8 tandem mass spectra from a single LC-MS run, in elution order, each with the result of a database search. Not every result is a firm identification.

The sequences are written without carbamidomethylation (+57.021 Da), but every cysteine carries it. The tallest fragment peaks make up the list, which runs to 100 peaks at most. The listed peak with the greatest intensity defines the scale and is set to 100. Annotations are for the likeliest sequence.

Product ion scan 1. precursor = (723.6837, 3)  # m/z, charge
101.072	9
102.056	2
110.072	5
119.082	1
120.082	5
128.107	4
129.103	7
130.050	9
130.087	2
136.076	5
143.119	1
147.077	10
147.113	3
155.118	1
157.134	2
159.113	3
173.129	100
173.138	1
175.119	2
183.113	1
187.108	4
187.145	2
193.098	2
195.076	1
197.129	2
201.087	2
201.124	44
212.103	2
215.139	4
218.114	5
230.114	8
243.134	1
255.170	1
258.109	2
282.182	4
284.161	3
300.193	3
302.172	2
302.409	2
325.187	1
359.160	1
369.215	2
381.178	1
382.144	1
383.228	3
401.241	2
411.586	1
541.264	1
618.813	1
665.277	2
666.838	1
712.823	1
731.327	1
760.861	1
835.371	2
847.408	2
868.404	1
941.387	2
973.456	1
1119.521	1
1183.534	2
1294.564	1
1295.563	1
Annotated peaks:
ion	m/z
y1	147.077
y2	218.114
y3	381.178
y5	665.277
y7	941.387
y8	1183.534
y12 2+	835.371
b2	201.124
b3	300.193
y1-NH3	130.050
y2-NH3	201.087
y8-CH4SO	1119.521
y9-NH3	1294.564
b2-H2O	183.113
b3-H2O	282.182
b4-H2O	369.215
a2	173.129
int VS-CO	159.113
int VS	187.108
int LT-CO	187.145
int LT-H2O	197.129
int TQ-H2O	212.103
int LT	215.139
int TQ	230.114
int QE	258.109
int SLT-H2O	284.161
int SLT	302.172
int TQE	359.160
int M[+15.9949]YA	382.144
int VSLT	401.241
imm. Q	101.072
imm. E	102.056
imm. H	110.072
imm. F	120.082
imm. Y	136.076
y9-NH3 13C	1295.563
Plausible peptides:
* TVVSLTQEQK[+114.0429]FEHM[+15.9949]YAQ	highly likely
* TVVSLTQEQK[+114.0429]FEH[+15.9949]MYAQ	less likely
The fragments leave the site open.

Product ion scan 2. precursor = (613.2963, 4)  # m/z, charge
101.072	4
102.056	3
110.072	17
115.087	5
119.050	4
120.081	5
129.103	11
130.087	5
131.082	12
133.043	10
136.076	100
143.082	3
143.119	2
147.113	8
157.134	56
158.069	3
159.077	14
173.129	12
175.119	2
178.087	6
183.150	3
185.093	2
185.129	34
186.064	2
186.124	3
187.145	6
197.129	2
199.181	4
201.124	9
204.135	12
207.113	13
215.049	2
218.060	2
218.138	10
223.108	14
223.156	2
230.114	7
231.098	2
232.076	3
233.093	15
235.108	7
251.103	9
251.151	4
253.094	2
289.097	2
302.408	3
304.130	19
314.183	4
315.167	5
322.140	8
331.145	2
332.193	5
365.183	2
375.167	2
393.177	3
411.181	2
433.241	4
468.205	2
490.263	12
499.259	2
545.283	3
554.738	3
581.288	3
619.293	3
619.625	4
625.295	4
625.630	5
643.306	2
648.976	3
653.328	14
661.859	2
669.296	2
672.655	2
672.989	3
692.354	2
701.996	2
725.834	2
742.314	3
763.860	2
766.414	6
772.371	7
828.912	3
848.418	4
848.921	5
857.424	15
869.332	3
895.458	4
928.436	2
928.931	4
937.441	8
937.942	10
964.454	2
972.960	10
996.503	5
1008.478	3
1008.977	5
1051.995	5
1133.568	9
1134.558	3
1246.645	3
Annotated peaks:
ion	m/z
y1	147.113
y2	204.135
y3	332.193
y4	433.241
y5	490.263
y6	653.328
y7	766.414
y8	895.458
y9	996.503
y10	1133.568
y11	1246.645
y12 2+	692.354
y13 2+	772.371
y14 2+	828.912
y15 2+	857.424
y16 2+	937.441
y16 3+	625.295
y17 2+	972.960
y17 3+	648.976
y18 2+	1008.478
y18 3+	672.655
y19 2+	1051.995
b2	185.129
y1-H2O	129.103
y1-NH3	130.087
y2-H2O	186.124
y3-H2O	314.183
y3-NH3	315.167
y13-NH3 2+	763.860
y15-H2O 2+	848.418
y16-H2O 2+	928.436
y16-NH3 2+	928.931
y17-NH3 2+	964.454
a2	157.134
int AA-CO	115.087
int SA-CO	131.082
int AA	143.082
int SA	159.077
int AY-CO	207.113
int CG	218.060
int YS-CO	223.108
int HL-CO	223.156
int TQ	230.114
int TE	231.098
int AC	232.076
int YS-H2O	233.093
int AY	235.108
int YS	251.103
int HL	251.151
int ACG	289.097
int AYS-H2O	304.130
int AYS	322.140
int CGL	331.145
int AYSA	393.177
int LCH	411.181
int GLCH	468.205
imm. Q	101.072
imm. E	102.056
imm. H	110.072
imm. C(cam)	133.043
imm. Y	136.076
y16 3+ 13C	625.630
y18 3+ 13C	672.989
y15-H2O 2+ 13C	848.921
y16 2+ 13C	937.942
y18 2+ 13C	1008.977
Plausible peptides:
* LAYSAACGLCHLHTEIYGTQGK	almost certain

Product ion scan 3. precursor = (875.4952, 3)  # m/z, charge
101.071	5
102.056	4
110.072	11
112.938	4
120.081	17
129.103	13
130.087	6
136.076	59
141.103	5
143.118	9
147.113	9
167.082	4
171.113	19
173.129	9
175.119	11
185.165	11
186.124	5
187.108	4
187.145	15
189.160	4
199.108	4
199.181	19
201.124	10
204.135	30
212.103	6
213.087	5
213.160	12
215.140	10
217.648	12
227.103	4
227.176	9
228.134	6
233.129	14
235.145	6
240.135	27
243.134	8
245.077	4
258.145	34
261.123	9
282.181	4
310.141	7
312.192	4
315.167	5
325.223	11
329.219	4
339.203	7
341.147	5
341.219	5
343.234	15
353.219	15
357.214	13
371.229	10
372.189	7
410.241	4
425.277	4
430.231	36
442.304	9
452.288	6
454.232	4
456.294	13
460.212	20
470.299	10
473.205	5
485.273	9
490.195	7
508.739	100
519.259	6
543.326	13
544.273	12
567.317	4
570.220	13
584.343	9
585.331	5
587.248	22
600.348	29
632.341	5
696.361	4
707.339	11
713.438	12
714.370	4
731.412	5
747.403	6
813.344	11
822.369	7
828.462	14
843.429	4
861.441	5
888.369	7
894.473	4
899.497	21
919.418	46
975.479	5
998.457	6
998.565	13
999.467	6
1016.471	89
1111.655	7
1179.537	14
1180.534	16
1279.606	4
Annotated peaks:
ion	m/z
y1	175.119
y4	456.294
y5	543.326
y6	600.348
y7	713.438
y8	828.462
y9	899.497
y10	998.565
y11	1111.655
b2	227.176
b4	341.219
a2	199.181
Plausible peptides:
* LIGGISK[+114.0429]GN[+0.9840]VSLSTAIVADLGSPLAR	more likely than not
* LIGGISK[+114.0429]GNVSLSTAIVADLGSPLAR isolated at M+1	less likely
A deamidated peptide is hard to tell from a heavier isotope of the unmodified one.

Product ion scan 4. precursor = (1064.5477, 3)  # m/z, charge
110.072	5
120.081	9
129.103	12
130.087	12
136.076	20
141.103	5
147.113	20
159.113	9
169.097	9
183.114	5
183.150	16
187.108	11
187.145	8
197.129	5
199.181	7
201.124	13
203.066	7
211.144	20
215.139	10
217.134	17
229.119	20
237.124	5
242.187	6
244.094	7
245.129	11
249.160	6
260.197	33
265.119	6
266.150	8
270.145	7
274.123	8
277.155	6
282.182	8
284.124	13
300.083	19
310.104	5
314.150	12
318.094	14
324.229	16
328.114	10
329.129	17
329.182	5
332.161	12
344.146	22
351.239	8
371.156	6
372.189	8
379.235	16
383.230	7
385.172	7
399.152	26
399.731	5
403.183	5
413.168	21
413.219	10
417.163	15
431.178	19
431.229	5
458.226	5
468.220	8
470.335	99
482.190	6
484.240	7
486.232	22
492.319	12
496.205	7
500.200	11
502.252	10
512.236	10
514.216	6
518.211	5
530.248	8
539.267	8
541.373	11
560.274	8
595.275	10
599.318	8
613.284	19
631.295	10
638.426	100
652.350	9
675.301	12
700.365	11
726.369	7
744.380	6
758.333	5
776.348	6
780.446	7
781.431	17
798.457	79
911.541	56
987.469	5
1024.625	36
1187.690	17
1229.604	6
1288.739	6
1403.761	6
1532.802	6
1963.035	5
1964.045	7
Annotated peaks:
ion	m/z
y1	147.113
y2	260.197
y3 2+	187.145
y4	470.335
y5	541.373
y6	638.426
y7	798.457
y7 2+	399.731
y8	911.541
y9	1024.625
y10	1187.690
y11	1288.739
y12	1403.761
y13	1532.802
y17	1963.035
b2	229.119
b3	344.146
b4	431.178
b5	530.248
b6	631.295
b7	744.380
b9	987.469
b10	1229.604
y1-H2O	129.103
y1-NH3	130.087
y2-H2O	242.187
y7-NH3	781.431
b4-H2O	413.168
b5-H2O	512.236
b6-H2O	613.284
b7-H2O	726.369
a2	201.124
a4	403.183
a5	502.252
int PA-CO	141.103
int SV-CO	159.113
int PA	169.097
int PI-CO	183.150
int SV	187.108
int TL-H2O	197.129
int DS	203.066
int PI	211.144
int TL	215.139
int PF-CO	217.134
int TY-CO	237.124
int NE	244.094
int PF	245.129
int YL-CO	249.160
int TY	265.119
int PAP	266.150
int LC	274.123
int YL	277.155
int API	282.182
int N[+0.9840]DS-H2O	300.083
int PFS-H2O	314.150
int N[+0.9840]DS	318.094
int PIL	324.229
int CPA	329.129
int TLN	329.182
int PFS	332.161
int EK[+114.0429]	372.189
int PAPI	379.235
int N[+0.9840]DSV	417.163
int PFSV	431.229
int TLNE	458.226
int NEK[+114.0429]-H2O	468.220
int NEK[+114.0429]	486.232
int PAPIL	492.319
int PFSVE	560.274
int LNEK[+114.0429]	599.318
int PFSVED	675.301
imm. F	120.081
imm. Y	136.076
y17 13C	1964.045
Plausible peptides:
* IN[+0.9840]DSVTLNEK[+114.0429]PFSVEDTYLLCPAPILK	highly likely

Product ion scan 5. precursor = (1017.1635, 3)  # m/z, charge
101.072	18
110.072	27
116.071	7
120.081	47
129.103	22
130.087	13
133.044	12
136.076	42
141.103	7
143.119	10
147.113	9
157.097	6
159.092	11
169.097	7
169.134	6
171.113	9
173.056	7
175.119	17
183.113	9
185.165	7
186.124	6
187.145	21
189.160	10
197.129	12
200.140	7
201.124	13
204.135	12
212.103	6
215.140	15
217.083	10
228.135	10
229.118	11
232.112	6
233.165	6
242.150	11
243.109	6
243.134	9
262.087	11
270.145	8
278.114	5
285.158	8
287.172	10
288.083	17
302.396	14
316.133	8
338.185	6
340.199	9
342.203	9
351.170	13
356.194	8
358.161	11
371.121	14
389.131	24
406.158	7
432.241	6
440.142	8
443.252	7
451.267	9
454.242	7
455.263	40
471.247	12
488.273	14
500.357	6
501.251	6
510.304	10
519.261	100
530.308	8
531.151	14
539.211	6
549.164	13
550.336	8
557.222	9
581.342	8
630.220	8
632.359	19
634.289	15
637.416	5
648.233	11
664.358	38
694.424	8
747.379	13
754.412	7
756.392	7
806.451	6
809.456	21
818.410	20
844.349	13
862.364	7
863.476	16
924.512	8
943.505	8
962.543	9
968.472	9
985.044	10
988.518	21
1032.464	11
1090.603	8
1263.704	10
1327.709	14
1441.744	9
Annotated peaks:
ion	m/z
y1	147.113
y2	204.135
y3	351.170
y5	519.261
y6	634.289
y7	747.379
y8	818.410
y10	988.518
y12	1327.709
y12 2+	664.358
y13	1441.744
b2	173.056
b3	288.083
b4	389.131
b5	549.164
b6	648.233
b8	862.364
y1-H2O	129.103
y1-NH3	130.087
y2-H2O	186.124
y3-CH4SO	287.172
y5-CH4SO	455.263
y8-CH4SO	754.412
y10-CH4SO	924.512
y12-CH4SO	1263.704
y12-CH4SO 2+	632.359
b4-H2O	371.121
b5-H2O	531.151
b6-H2O	630.220
b8-H2O	844.349
int GIA	242.150
int PAM[+15.9949]	316.133
int LLD	342.203
int DLE	358.161
int TLLD	443.252
int NPK[+114.0429]	454.242
int LDLE	471.247
int PK[+114.0429]GI	510.304
int PK[+114.0429]GIA	581.342
int PK[+114.0429]GIAL	694.424
imm. C(cam)	133.044
imm. Y	136.076
Plausible peptides:
* N[+0.9840]GDTCVTLLDLELYNPK[+114.0429]GIALDPAM[+15.9949]GK	highly likely

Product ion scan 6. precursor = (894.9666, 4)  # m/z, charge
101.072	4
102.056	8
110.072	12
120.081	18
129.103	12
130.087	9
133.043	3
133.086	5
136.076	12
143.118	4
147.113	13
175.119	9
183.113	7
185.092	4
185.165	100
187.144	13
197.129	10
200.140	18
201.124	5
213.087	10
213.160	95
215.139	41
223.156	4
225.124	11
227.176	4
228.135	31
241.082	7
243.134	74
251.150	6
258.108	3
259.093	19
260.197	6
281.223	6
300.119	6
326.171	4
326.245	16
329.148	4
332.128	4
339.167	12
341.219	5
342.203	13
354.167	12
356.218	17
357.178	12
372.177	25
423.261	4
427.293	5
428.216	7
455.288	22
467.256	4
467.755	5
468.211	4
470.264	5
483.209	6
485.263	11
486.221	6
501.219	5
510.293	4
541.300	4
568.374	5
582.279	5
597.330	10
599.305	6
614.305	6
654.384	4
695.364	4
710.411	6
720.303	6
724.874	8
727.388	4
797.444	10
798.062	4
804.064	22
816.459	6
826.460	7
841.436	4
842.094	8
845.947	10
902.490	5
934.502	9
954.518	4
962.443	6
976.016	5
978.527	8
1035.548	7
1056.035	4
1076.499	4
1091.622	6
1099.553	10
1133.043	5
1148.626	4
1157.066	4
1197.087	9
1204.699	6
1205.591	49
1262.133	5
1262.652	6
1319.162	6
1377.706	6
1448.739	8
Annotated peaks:
ion	m/z
y1	147.113
y2	260.197
y3	423.261
y4	510.293
y5	597.330
y6	710.411
y7	797.444
y8	934.502
y8 2+	467.755
y9	1035.548
y10	1148.626
y12	1377.706
y13	1448.739
y13 2+	724.874
y14 2+	845.947
y15 2+	902.490
y16 2+	976.016
y17 2+	1056.035
y18 2+	1099.553
y19 2+	1157.066
y20 2+	1205.591
y20 3+	804.064
y21 2+	1262.133
y22 2+	1319.162
b2	213.160
b3	326.245
b4	455.288
b5	568.374
b7	826.460
y1-H2O	129.103
y1-NH3	130.087
y20-NH3 2+	1197.087
a2	185.165
a4	427.293
int SL-H2O	183.113
int PD-CO	185.092
int LT-CO	187.144
int LT-H2O	197.129
int LN-CO	200.140
int SL	201.124
int PD	213.087
int LT	215.139
int IE-H2O	225.124
int LN	228.135
int EE-H2O	241.082
int IE	243.134
int EE	259.093
int PDS	300.119
int LPD	326.171
int ELN-H2O	339.167
int LNL	341.219
int VIE	342.203
int ELE-H2O	354.167
int IEL	356.218
int ELN	357.178
int ELE	372.177
int ELNL	470.264
int IELE	485.263
int EELN	486.221
int ELEE	501.219
int PDSCFL	720.303
imm. E	102.056
imm. H	110.072
imm. F	120.081
imm. C(cam)	133.043
imm. Y	136.076
Plausible peptides:
* LVIELEELNLPDSCFLK[+114.0429]ANDLTHSLSSYLK isolated at M+1	almost certain

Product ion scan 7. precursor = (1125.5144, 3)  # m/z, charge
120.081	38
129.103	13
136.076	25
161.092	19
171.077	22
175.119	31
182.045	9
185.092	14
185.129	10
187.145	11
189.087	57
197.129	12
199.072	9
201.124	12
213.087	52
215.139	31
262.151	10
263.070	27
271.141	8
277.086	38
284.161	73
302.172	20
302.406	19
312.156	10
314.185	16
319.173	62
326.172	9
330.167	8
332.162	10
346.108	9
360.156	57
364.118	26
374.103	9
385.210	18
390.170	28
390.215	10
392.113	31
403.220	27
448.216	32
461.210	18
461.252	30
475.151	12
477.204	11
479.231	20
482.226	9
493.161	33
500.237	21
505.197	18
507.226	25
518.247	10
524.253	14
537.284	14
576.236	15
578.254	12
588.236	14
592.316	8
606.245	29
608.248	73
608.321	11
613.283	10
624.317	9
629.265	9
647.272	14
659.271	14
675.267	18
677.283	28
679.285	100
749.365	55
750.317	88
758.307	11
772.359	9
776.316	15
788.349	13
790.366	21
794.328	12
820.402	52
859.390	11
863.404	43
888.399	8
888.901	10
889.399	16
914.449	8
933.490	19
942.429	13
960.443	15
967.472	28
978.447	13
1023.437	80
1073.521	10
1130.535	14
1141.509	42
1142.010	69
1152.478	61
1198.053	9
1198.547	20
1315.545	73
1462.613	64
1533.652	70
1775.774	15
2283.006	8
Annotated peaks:
ion	m/z
y1	175.119
y2	262.151
y3	319.173
y4	448.216
y5	608.248
y6	679.285
y7	750.317
y8	863.404
y9	1023.437
y10	1152.478
y11	1315.545
y12	1462.613
y13	1533.652
y14	1775.774
y14 2+	888.399
y18 2+	1141.509
y19 2+	1198.053
b2	189.087
b3	302.172
b4	403.220
b5	518.247
b7	794.328
b9	978.447
b2-H2O	171.077
b3-H2O	284.161
b4-H2O	385.210
b5-H2O	500.237
b6-H2O	647.272
b7-H2O	776.316
b8-H2O	889.399
b9-CH4SO	914.449
b9-H2O	960.443
b10-H2O	1073.521
a2	161.092
int PD-CO	185.092
int LA	185.129
int IT-CO	187.145
int IT-H2O	197.129
int SI	201.124
int PD	213.087
int IT	215.139
int DM[+15.9949]	263.070
int M[+15.9949]E	277.086
int ITD-H2O	312.156
int K[+114.0429]A	314.185
int LPD	326.172
int ITD	330.167
int TDM[+15.9949]-H2O	346.108
int PDF	360.156
int TDM[+15.9949]	364.118
int DM[+15.9949]E-H2O	374.103
int M[+15.9949]EL	390.170
int FK[+114.0429]	390.215
int DM[+15.9949]E	392.113
int M[+15.9949]ELA	461.210
int FK[+114.0429]A	461.252
int ITDM[+15.9949]	477.204
int TDM[+15.9949]E	493.161
int DM[+15.9949]EL	505.197
int PDFF	507.226
int FFK[+114.0429]	537.284
int FFK[+114.0429]A	608.321
int K[+114.0429]AFY	624.317
int PDFFK[+114.0429]	749.365
int PDFFK[+114.0429]A	820.402
imm. F	120.081
imm. Y	136.076
y14 2+ 13C	888.901
y18 2+ 13C	1142.010
y19 2+ 13C	1198.547
Plausible peptides:
* TSITDM[+15.9949]ELALPDFFK[+114.0429]AFYECLAACEGSR isolated at M+2	almost certain

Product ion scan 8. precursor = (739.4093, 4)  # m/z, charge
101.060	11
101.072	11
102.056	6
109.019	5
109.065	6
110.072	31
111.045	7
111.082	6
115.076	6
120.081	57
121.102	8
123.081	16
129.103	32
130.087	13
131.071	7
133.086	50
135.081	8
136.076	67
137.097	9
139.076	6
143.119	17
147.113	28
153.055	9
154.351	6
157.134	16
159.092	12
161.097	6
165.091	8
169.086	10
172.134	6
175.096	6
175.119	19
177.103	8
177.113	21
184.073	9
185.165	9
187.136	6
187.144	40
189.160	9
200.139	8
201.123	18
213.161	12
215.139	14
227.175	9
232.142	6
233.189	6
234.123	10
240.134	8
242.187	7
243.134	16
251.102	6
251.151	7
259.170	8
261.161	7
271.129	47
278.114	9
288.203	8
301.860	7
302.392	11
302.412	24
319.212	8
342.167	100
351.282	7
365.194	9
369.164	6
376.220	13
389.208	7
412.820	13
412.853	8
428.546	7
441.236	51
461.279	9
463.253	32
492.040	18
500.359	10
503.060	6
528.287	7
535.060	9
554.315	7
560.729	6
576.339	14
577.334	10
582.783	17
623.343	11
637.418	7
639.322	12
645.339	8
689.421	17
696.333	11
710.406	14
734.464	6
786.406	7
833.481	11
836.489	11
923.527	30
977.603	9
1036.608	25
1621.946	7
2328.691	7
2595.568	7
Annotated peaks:
ion	m/z
y1	147.113
y4	376.220
y5	463.253
y6	576.339
y7	689.421
y8	836.489
y9	923.527
y10	1036.608
b2	215.139
y1-H2O	129.103
y1-NH3	130.087
y2-H2O	200.139
y2-NH3	201.123
a2	187.144
int LSFI	461.279
imm. E	102.056
imm. F	120.081
Plausible peptides:
* LTADAK[+114.0429]FESGDVKATVAVLSFILSSAAK isolated at M+1	about even
* LTADAKFESGDVK[+114.0429]ATVAVLSFILSSAAK isolated at M+1	less likely
The fragments leave the site open.

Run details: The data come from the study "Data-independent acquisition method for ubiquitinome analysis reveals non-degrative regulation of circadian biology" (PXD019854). The analysed material came from Homo sapiens. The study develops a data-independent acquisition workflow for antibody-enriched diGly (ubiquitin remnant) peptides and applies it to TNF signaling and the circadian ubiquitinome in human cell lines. Lysis in SDC buffer, reduction/alkylation, trypsin/LysC digestion; basic reversed-phase fractionation into 96 fractions concatenated into pools; K-ε-GG antibody diGly enrichment; nanoLC (50 cm C18) on Q Exactive HF-X, DDA Top12 HCD for library. Conditions of this sample: strain: U2OS; material: cells; treatment: MG132 (proteasome inhibitor); dose: 10 µM; time: 4 h; medium: DMEM with 10% fetal bovine serum; extract: diGly (K-ε-GG) antibody enrichment; fraction: pool P2. Proteolytic enzyme: trypsin. Note that fragmentation was by HCD.